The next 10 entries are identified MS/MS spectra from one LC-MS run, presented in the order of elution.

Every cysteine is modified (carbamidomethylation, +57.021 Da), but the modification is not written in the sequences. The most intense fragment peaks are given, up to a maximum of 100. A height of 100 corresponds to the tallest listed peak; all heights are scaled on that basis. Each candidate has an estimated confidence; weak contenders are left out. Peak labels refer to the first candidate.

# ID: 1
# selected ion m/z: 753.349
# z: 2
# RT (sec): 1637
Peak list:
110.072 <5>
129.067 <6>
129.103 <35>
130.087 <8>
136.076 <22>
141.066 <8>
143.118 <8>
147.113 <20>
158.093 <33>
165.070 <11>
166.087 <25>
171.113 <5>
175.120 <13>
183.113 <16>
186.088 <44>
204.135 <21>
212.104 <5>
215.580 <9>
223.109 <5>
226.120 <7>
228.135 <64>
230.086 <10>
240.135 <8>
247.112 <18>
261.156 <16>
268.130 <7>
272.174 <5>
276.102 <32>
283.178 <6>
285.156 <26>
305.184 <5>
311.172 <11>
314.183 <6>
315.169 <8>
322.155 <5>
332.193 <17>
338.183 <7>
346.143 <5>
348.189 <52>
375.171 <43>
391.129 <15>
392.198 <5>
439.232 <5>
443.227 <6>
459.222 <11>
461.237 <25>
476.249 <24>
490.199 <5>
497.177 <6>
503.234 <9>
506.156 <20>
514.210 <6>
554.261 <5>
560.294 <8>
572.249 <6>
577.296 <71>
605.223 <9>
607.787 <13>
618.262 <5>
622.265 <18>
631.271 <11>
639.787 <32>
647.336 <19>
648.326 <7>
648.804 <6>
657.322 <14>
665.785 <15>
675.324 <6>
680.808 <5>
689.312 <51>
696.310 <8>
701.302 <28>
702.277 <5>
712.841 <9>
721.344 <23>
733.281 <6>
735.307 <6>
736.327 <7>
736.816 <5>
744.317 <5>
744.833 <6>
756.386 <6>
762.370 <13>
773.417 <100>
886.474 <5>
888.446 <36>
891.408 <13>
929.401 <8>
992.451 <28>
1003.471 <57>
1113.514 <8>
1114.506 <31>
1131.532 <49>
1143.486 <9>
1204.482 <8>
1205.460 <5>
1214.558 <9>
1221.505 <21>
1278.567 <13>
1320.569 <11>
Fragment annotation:
129.067  b2
129.103  y1-H2O
130.087  y1-NH3
143.118  int AV-CO
147.113  y1
171.113  int AV
228.135  b3
247.112  int VM(+15.99)
261.156  y2
276.102  int M(+15.99)Q
311.172  b4-CH4SO
348.189  y3
375.171  b4
391.129  int M(+15.99)QD
439.232  b5-CH4SO
459.222  y4-NH3
476.249  y4
490.199  int VM(+15.99)QD
503.234  b5
506.156  int M(+15.99)QDD
554.261  b6-CH4SO
577.296  y5
607.787  y11-CH4SO(2+)
618.262  b6
631.271  y11-NH3(2+)
639.787  y11(2+)
680.808  y12-NH3(2+)
733.281  b7
744.833  precursor-NH3(2+)
756.386  y7-NH3
773.417  y7
888.446  y8
929.401  b9
1003.471  y9
1113.514  y10-H2O
1114.506  y10-NH3
1131.532  y10
1278.567  y11
Peptide call: GAVM(+15.99)QDDPVTQSNK
Match confidence: confident, 99%
Theoretical neutral mass: 1504.6828 Da; Backbone bonds with an ion: 11 of 13; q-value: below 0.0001

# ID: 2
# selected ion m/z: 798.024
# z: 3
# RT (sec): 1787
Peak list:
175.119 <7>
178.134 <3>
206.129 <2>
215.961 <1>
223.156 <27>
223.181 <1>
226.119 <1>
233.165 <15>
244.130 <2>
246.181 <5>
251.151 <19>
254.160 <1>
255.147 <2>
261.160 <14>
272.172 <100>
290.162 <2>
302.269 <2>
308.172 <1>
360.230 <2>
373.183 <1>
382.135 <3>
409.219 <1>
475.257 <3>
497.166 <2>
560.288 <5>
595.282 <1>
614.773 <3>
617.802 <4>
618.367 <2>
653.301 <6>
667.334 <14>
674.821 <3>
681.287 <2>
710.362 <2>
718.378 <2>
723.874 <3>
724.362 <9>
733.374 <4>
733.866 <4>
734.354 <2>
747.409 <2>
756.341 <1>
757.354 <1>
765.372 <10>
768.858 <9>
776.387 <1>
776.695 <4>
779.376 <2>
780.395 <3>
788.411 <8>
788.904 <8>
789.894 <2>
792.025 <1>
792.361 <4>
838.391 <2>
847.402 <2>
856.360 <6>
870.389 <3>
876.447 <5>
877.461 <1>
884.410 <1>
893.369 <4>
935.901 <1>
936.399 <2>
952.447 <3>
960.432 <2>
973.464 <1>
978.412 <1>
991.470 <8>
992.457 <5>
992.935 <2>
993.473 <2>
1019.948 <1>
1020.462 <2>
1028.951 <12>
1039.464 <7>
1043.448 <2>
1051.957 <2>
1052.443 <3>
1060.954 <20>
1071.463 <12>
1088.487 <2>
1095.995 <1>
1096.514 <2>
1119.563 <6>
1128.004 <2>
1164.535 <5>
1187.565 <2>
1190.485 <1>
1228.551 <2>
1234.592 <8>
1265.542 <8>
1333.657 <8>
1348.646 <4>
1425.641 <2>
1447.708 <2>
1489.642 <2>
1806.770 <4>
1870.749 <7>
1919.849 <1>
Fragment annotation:
175.119  y1
223.156  a2
251.151  b2
254.160  y2-H2O
255.147  y2-NH3
272.172  y2
290.162  b3-H2O
308.172  b3
373.183  int DTR
382.135  int DHE
409.219  b4
497.166  int DHED
614.773  b12(2+)
653.301  y5
768.858  y13(2+)
776.695  precursor-CH4SO(3+)
792.025  precursor-H2O(3+)
792.361  b9-CH4SO
856.360  b9
870.389  b17(2+)
952.447  y8
1039.464  y20-CH4SO(2+)
1051.957  b20-H2O(2+)
1052.443  b20-NH3(2+)
1060.954  b20(2+)
1071.463  y20(2+)
1128.004  y21(2+)
1164.535  y10
1228.551  b12
1919.849  y18-CH4SO
Peptide call: HIGTGGM(+15.99)ADTRDPDALDHEDPR
Match confidence: confident, 99%
Theoretical neutral mass: 2391.0509 Da; Backbone bonds with an ion: 10 of 21; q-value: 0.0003
Apparently also in the isolation window: FIVDKDEERSEVK, 2+, precursor 797.41. Ions: y2 246.181, b2 261.160, b3 360.230, b4 475.257, b6 718.378, y7 876.447, y8 991.470, y9 1119.563, y10 1234.592, y11 1333.657, b11 1348.646, b12 1447.708

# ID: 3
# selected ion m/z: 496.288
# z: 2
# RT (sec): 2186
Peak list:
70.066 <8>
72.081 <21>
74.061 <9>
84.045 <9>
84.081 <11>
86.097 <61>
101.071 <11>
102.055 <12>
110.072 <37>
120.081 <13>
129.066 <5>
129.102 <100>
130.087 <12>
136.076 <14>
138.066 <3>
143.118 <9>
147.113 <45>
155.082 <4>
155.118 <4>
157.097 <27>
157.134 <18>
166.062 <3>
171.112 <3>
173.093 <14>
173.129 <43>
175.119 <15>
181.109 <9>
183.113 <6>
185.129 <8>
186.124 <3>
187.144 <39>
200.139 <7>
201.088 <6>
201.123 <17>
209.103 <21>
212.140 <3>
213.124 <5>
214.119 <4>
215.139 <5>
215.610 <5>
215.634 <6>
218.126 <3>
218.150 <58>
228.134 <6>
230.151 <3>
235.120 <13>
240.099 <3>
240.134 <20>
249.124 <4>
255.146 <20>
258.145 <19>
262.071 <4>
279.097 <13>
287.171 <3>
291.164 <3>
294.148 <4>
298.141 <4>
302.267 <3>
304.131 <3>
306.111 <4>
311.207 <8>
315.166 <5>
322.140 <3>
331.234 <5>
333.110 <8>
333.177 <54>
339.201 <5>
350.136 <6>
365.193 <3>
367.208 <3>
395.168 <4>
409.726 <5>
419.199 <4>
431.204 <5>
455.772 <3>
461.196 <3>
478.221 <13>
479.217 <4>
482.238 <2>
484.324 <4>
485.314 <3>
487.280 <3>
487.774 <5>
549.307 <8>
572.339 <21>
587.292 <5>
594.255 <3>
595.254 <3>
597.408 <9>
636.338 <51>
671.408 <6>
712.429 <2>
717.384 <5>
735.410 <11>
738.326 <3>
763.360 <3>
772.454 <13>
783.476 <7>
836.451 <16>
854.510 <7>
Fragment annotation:
70.066  imm. P
72.081  imm. V
86.097  imm. L/I
110.072  imm. H
175.119  y1
181.109  a2
209.103  b2
294.148  b6-H2O(2+)
395.168  b4
484.324  y4
487.280  precursor-H2O(2+)
487.774  precursor-NH3(2+)
587.292  b6-H2O
597.408  y5
712.429  y6
783.476  y7
854.510  y8
Peptide call: HAADIPLVR
Match confidence: confident, 99%
Theoretical neutral mass: 990.5611 Da; Backbone bonds with an ion: 6 of 8; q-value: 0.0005

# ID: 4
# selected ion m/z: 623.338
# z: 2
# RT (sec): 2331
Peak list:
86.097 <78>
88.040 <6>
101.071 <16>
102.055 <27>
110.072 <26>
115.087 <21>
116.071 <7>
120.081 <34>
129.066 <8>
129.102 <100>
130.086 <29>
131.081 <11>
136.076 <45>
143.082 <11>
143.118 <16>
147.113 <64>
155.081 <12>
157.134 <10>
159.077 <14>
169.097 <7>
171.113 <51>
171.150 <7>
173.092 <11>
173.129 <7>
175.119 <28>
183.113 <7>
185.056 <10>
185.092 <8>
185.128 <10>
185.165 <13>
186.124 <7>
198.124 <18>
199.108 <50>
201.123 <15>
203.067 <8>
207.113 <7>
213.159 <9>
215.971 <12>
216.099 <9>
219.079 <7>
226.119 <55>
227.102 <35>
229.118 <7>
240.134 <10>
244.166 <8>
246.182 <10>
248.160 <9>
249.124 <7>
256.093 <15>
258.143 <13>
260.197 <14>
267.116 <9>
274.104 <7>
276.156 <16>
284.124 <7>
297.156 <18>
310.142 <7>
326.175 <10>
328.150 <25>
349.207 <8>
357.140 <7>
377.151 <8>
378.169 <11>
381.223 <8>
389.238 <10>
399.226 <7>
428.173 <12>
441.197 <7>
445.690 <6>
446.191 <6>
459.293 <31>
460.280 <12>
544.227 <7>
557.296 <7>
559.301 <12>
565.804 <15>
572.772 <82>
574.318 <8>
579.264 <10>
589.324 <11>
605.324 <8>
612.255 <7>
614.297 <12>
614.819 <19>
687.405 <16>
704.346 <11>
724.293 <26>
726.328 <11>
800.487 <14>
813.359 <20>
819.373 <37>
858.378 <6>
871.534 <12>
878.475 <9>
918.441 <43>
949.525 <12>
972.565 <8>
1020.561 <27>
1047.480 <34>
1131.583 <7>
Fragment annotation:
86.097  imm. L/I
88.040  a1
129.102  y1-H2O
130.086  y1-NH3
147.113  y1
185.056  b2-H2O
203.067  b2
256.093  b3-H2O
274.104  b3
357.140  b4-H2O
428.173  b5-H2O
446.191  b5
459.293  y4
557.296  y5-NH3
574.318  y5
614.819  precursor-NH3(2+)
687.405  y6
800.487  y7
871.534  y8
972.565  y9
Peptide call: DSATAILDPSKK
Match confidence: confident, 99%
Theoretical neutral mass: 1244.6612 Da; Backbone bonds with an ion: 8 of 11; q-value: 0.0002
Apparently also in the isolation window: TPEVDDEALEK, 2+, precursor 623.30. Ions: b2 199.108, y2 276.156, b3 328.150, y3 389.238, y4 460.280, y5 589.324, y6 704.346, y7 819.373, y8 918.441, y9 1047.480

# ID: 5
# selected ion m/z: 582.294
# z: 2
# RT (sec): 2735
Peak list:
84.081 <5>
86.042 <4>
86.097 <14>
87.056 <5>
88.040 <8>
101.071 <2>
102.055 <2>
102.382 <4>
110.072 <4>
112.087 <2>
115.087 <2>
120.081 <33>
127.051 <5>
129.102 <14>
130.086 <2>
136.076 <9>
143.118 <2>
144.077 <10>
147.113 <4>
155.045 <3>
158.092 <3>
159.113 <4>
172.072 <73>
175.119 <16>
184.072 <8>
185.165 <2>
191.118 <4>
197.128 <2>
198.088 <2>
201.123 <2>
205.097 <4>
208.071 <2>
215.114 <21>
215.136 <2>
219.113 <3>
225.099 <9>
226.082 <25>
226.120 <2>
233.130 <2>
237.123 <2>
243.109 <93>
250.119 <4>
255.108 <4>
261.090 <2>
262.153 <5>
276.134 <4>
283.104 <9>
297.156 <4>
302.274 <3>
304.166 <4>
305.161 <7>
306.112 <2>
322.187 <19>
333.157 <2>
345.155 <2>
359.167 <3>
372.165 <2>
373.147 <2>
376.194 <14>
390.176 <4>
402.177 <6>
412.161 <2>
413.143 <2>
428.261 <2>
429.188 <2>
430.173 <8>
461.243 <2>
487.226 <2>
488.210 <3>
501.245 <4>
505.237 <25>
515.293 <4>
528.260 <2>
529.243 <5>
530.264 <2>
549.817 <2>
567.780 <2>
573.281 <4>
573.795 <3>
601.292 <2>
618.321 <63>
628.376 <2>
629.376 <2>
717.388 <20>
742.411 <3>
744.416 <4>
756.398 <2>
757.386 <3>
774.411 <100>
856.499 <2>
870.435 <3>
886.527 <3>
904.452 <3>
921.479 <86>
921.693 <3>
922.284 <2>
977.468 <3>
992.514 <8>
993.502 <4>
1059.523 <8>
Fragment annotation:
86.097  imm. L/I
87.056  a1
102.055  imm. E
112.087  imm. R-NH3
120.081  imm. F
144.077  a2
155.045  b2-NH3
158.092  y1-NH3
172.072  b2
175.119  y1
191.118  int AF-CO
205.097  int FG
215.114  a3
219.113  int AF
225.099  b3-H2O
226.082  b3-NH3
243.109  b3
262.153  y2
276.134  int GAF
304.166  int FGV
333.157  int GAFG
359.167  y3-NH3
372.165  b4-H2O
373.147  b4-NH3
376.194  y3
390.176  b4
429.188  b5-H2O
430.173  b5-NH3
461.243  y8(2+)
487.226  y4-H2O
488.210  y4-NH3
505.237  y4
528.260  b6-H2O
529.243  b6-NH3
601.292  y5-NH3
618.321  y5
717.388  y6
756.398  y7-H2O
757.386  y7-NH3
774.411  y7
904.452  y8-NH3
921.479  y8
992.514  y9
Peptide call: NGAFGVIENSR
Match confidence: confident, 99%
Theoretical neutral mass: 1162.5731 Da; Backbone bonds with an ion: 9 of 10; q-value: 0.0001
Apparently also in the isolation window: TGM(+15.99)LNISPVGR, 2+, precursor 580.81. Ions: b3 306.112, y4 428.261, y5 515.293, y6 628.376

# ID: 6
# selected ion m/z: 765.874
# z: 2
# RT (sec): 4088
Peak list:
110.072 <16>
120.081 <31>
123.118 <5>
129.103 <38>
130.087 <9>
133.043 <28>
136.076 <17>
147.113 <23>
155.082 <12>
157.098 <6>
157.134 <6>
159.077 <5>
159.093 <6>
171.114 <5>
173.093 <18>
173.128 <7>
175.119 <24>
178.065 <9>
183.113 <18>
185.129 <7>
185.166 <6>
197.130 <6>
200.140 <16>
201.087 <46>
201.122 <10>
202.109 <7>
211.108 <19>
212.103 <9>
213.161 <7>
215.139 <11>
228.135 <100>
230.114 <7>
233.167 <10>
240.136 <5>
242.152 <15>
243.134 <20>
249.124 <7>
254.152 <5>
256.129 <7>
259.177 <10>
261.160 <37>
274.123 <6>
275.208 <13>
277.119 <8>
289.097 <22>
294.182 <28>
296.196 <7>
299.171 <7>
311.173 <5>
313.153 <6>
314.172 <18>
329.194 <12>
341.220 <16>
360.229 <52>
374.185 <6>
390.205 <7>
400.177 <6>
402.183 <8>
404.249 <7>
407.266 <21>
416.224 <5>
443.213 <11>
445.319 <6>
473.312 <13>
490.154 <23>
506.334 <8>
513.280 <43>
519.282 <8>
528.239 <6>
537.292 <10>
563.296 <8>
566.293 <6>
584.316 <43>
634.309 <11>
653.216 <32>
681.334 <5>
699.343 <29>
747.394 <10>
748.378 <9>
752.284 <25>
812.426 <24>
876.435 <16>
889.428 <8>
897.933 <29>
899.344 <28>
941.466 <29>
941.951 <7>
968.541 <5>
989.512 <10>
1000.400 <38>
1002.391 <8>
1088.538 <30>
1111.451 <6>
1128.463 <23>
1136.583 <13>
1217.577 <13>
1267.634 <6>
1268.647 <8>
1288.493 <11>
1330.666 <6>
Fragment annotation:
120.081  imm. F
173.093  a2
175.119  y1
201.087  b2
256.129  int APS
314.172  b3
329.194  y3
390.205  int LEF
416.224  y4
443.213  b4
513.280  y5
584.316  y6
681.334  y7-H2O
699.343  y7
812.426  y8
941.466  y9
1088.538  y10
1217.577  y11
1330.666  y12
Peptide call: AELEFELDAPSPGR
Match confidence: confident, 99%
Theoretical neutral mass: 1529.7362 Da; Backbone bonds with an ion: 11 of 13; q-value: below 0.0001
Apparently also in the isolation window: LNIASPGTGSQMFIEIDDEKK, 3+, precursor 765.05. Ions: y1 147.113, b2 228.135, y2 275.208, b3 341.220, y3 404.249, y5 634.309, y6 747.394, y7 876.435, y8 989.512, y9 1136.583

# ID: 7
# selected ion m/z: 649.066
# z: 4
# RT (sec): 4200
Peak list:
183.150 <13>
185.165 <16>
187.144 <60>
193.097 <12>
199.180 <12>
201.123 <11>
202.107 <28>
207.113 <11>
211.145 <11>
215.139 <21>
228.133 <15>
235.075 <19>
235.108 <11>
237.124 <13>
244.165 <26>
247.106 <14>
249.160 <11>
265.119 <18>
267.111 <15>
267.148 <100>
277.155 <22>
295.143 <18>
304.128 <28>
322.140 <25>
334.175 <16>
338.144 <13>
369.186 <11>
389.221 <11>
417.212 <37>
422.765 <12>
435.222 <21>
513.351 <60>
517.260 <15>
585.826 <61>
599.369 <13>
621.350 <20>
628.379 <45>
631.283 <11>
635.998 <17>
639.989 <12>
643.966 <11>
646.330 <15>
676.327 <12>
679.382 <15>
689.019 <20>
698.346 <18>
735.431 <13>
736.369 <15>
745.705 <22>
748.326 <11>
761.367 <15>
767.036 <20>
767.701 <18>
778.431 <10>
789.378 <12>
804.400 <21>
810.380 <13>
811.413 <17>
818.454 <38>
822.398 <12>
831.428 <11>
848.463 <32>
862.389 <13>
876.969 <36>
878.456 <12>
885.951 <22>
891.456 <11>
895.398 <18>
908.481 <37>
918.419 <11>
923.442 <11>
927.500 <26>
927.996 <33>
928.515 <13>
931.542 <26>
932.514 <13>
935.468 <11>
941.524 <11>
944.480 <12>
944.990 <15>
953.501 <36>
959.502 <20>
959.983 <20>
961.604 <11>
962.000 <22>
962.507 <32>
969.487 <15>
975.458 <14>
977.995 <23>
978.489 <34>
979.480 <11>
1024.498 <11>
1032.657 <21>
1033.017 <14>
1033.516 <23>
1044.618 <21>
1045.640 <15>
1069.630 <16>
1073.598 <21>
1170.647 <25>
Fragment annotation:
267.148  a2
295.143  b2
422.765  y7(2+)
585.826  y11(2+)
621.350  y12(2+)
639.989  y18(3+)
689.019  y19(3+)
736.369  y14(2+)
767.036  y21(3+)
885.951  y17(2+)
1024.498  y19-NH3(2+)
1033.017  y19(2+)
1033.516  y19(2+) 13C
1073.598  y10
1170.647  y11
Peptide call: FFSM(+15.99)FFGNKDDAPGGDLDRITVK
Match confidence: probable, 90%
Theoretical neutral mass: 2592.2319 Da; Backbone bonds with an ion: 9 of 22; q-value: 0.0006

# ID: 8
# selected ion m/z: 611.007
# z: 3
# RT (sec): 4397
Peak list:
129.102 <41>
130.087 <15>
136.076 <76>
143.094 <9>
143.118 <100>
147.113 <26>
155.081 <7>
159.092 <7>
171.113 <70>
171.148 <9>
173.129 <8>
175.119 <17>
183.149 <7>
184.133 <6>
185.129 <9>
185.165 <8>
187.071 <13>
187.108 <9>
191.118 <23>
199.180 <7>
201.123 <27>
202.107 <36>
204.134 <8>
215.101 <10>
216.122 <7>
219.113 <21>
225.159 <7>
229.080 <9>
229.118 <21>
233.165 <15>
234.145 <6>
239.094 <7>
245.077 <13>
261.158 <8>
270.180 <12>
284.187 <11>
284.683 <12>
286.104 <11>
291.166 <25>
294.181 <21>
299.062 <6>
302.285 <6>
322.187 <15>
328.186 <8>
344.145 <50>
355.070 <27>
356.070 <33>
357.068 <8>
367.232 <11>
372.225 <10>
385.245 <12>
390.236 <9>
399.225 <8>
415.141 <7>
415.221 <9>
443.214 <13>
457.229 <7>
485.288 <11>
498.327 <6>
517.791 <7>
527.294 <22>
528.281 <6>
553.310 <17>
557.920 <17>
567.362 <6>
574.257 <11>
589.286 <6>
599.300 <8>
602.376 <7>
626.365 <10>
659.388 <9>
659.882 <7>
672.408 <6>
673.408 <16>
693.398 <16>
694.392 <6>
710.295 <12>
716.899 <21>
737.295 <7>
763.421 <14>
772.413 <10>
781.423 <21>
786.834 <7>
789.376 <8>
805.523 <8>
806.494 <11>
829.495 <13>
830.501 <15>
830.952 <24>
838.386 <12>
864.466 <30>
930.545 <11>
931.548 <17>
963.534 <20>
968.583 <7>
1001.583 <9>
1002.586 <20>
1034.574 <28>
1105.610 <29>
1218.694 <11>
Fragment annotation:
129.102  y1-H2O
130.087  y1-NH3
143.118  a2
147.113  y1
171.113  b2
187.108  y2-NH3
204.134  y2
270.180  b3
291.166  y3
328.186  int VVE
344.145  int VED
372.225  y4-H2O
390.236  y4
399.225  b4
443.214  int VVED
457.229  int EDVL
517.791  y10(2+)
527.294  y5
553.310  y11(2+)
626.365  y6
659.388  y13(2+)
716.899  y14(2+)
763.421  y7
772.413  y15-H2O(2+)
781.423  y15(2+)
830.952  y16(2+)
864.466  y8
963.534  y9
1034.574  y10
1105.610  y11
1218.694  y12
Peptide call: AVVEDVLAAVTHVHVSGK
Match confidence: confident, 99%
Theoretical neutral mass: 1829.9999 Da; Backbone bonds with an ion: 16 of 17; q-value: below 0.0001

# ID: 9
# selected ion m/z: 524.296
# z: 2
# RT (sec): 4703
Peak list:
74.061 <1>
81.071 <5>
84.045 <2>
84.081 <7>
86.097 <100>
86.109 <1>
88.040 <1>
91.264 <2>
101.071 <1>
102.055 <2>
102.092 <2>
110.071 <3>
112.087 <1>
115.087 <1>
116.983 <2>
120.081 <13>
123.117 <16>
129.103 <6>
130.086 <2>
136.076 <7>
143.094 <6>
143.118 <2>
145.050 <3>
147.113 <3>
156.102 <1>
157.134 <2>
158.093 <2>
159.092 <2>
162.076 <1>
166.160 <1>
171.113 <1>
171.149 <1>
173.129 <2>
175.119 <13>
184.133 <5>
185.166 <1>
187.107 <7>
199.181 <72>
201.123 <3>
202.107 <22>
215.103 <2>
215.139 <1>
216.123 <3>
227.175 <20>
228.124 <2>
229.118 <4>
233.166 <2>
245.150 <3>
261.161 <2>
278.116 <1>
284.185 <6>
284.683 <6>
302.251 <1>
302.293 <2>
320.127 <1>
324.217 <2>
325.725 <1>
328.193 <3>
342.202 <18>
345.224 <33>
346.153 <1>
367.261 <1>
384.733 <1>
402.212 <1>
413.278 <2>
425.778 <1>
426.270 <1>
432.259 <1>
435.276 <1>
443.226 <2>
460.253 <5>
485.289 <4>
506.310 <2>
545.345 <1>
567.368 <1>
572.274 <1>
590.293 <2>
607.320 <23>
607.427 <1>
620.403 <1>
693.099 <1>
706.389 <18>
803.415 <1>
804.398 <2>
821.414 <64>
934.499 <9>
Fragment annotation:
86.097  imm. L/I
88.040  imm. D
112.087  imm. R-NH3
120.081  imm. F
143.118  int GL-CO
158.093  y1-NH3
171.113  int GL
175.119  y1
187.107  int DV-CO
199.181  a2
201.123  int LD-CO
215.103  int DV
227.175  b2
229.118  int LD
342.202  b3
345.224  y3
443.226  y4-NH3
460.253  y4
590.293  y5-NH3
607.320  y5
706.389  y6
821.414  y7
934.499  y8
Peptide call: LLDVFDGLR
Match confidence: confident, 99%
Theoretical neutral mass: 1046.5760 Da; Backbone bonds with an ion: 7 of 8; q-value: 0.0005

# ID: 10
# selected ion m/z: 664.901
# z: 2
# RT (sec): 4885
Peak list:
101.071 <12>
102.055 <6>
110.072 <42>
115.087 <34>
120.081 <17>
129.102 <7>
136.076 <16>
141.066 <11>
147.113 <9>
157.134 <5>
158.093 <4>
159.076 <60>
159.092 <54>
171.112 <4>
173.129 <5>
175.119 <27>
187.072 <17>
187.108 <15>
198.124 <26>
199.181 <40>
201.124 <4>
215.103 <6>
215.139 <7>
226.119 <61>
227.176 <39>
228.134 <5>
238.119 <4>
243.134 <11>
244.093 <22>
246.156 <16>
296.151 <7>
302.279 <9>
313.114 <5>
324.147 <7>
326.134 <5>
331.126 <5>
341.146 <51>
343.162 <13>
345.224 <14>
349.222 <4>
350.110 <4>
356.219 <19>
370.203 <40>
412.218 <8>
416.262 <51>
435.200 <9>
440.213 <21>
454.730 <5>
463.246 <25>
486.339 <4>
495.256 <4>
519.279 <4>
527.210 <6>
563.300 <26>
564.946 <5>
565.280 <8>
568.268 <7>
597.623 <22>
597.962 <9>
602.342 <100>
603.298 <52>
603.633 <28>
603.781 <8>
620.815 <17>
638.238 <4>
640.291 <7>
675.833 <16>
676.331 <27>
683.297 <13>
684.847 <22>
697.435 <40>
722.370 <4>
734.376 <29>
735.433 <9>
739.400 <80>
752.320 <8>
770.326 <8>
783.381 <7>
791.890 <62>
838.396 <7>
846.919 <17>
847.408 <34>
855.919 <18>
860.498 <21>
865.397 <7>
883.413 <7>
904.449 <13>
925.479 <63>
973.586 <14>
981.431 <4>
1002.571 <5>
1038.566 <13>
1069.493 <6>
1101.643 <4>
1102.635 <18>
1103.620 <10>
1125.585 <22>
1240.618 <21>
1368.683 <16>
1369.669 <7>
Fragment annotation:
102.055  imm. E
136.076  imm. Y
158.093  y1-NH3
175.119  y1
199.181  a2
227.176  b2
349.222  y6(2+)
356.219  b3
486.339  y4
697.435  y6
860.498  y7
973.586  y8
1102.635  y9
Peptide call: LLELYPNVLVR
Match confidence: probable, 90%
Theoretical neutral mass: 1327.7864 Da; Backbone bonds with an ion: 6 of 10; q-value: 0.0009
Apparently also in the isolation window: DAPQDVQDSIWHWAVAR, 3+, precursor 665.32. Ions: b2 187.072, y2 246.156, y3 345.224, y4 416.262, b5 527.210, y5 602.342, y6 739.400, y7 925.479, y8 1038.566, y10 1240.618, y11 1368.683

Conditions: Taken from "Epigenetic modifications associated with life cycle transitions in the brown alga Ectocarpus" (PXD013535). Sample origin: Ectocarpus siliculosus. Digestion of the proteins employed trypsin. Measured on Q Exactive HF-X (HCD).